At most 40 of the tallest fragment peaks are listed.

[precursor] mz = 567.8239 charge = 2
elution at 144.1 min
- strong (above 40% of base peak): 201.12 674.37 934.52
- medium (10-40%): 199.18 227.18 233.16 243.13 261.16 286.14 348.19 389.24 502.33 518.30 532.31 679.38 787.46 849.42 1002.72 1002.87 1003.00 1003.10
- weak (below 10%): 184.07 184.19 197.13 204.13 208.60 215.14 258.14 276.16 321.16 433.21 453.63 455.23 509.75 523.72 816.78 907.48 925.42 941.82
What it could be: {"TVFLGDLLEK": "firm"}
Elemental formula: C53H87N11O16
Intensity explained: 70%
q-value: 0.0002
From protein: Glutamine synthetase (glnA, Q8KCK4)
Cleavage: one end was not made by the enzyme
Interpreted peaks:
199.18,int. LL-CO
201.12,b2+
215.14,int. LE-CO
227.18,int. LL
233.16,int. FL-CO
243.13,int. LE
258.14,y2-H2O+
261.16,int. FL
276.16,y2+
286.14,int. LGD
348.19,b3+
389.24,y3+
502.33,y4+
518.30,b5+
674.37,y6+
787.46,y7+
934.52,y8+

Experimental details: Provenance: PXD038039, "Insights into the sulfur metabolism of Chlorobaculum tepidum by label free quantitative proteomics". Organism of origin: Chlorobaculum tepidum TLS. The proteins underwent trypsin digestion. Precursors were fragmented using HCD.